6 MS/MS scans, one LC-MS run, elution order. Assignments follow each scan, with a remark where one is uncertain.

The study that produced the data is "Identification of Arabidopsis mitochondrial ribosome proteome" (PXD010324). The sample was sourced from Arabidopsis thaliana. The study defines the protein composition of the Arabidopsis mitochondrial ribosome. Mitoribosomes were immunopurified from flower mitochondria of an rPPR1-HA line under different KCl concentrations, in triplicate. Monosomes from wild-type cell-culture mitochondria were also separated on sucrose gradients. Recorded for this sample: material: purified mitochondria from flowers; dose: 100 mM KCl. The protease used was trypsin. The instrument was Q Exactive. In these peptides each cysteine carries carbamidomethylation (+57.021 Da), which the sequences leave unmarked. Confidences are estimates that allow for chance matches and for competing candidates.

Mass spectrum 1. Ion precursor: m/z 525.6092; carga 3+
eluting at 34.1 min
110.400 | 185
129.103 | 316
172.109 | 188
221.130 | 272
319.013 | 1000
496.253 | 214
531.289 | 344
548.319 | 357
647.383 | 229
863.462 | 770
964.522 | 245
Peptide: QAVTNPTN(deam)TVSGTKR (0.90)
Chemical formula: C64H111N21O25; Monoisotopic mass: 1573.8060 Da
Marked peaks:
- y8+, 863.462
- y5+, 548.319
- y10++, 531.289
- y9+, 964.522
- y6+, 647.383
- b5-H2O+, 496.253
- a2+, 172.109

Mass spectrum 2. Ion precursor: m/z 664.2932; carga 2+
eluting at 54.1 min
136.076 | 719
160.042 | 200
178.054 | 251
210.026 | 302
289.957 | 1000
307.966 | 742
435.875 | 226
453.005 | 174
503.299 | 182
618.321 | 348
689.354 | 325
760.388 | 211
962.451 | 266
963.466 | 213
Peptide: SDYSDAAN(deam)SIGAR (0.90)
Chemical formula: C53H82N16O24; Monoisotopic mass: 1326.5688 Da
Marked peaks:
- Y immonium, 136.076
- y6+, 618.321
- y7+, 689.354
- y10+, 962.451
- y8+, 760.388
- y5+, 503.299

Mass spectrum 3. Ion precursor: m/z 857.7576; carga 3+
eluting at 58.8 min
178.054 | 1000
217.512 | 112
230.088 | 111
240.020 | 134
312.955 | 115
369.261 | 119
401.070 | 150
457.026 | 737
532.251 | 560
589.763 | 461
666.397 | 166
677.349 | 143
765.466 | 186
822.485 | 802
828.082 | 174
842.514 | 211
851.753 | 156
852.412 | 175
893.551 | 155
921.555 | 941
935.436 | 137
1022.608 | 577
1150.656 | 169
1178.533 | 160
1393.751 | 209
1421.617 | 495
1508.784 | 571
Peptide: VIRPAEVGVTQGGEN(deam)QEEKKESDA (0.70) / VIRPAEVGVTQGGENQ(deam)EEKKESDA (0.15)
Marked peaks (first sequence):
- b9+, 921.555
- b8+, 822.485
- b10+, 1022.608
- b15+, 1508.784
- y9++, 532.251
- y13+, 1421.617
- y10++, 589.763
- b14+, 1393.751
- b7+, 765.466
- b11+, 1150.656
- b6+, 666.397
- y10+, 1178.533
- precursor-H2O+++, 851.753
- y6+, 677.349
- y8+, 935.436
- b3+, 369.261

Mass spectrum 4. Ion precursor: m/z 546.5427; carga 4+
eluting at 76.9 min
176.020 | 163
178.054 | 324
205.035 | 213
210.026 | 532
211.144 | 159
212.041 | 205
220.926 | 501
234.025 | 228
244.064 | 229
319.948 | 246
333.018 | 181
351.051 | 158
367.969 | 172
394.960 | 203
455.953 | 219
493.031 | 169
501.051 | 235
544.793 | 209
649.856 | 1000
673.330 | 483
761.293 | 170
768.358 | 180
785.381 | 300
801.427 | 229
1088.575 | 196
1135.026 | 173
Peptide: KLAEDNNVPLSSIKGTGPEGR selected as M+1 (0.90)
Chemical formula: C92H156N28O33; Monoisotopic mass: 2181.1390 Da
Marked peaks:
- y13++, 649.856
- y7+, 673.330
- b7+, 785.381
- y8+, 801.427
- y11++, 544.793
- y11+, 1088.575
- b7-NH3+, 768.358

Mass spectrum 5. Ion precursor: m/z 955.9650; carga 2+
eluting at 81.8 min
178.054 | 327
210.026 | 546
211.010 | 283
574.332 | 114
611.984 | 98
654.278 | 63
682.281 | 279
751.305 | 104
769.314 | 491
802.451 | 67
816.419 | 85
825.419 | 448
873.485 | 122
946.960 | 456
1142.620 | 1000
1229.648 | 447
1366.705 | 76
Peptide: SSSPADHSPATAVEAITNR (0.90)
Chemical formula: C78H127N25O31; Monoisotopic mass: 1909.9130 Da; Cleavage: one end was not made by the enzyme
Marked peaks:
- y11+, 1142.620
- b8+, 769.314
- precursor-H2O++, 946.960
- y16++, 825.419
- y12+, 1229.648
- b7+, 682.281
- y8+, 873.485
- y5+, 574.332
- b8-H2O+, 751.305
- y16-H2O++, 816.419
- y13+, 1366.705
- y7+, 802.451

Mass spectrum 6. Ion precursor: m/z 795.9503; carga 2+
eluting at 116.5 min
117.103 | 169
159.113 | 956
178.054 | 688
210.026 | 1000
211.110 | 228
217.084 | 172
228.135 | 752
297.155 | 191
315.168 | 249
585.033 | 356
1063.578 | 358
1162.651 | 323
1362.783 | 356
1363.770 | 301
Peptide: VQSIVAEIFGKSPSK selected as M+1 (0.90)
Chemical formula: C72H120N18O22; Monoisotopic mass: 1588.8825 Da
Marked peaks:
- b2+, 228.135
- y10+, 1063.578
- y11+, 1162.651
- b3+, 315.168
- b2-NH3+, 211.110
- b3-H2O+, 297.155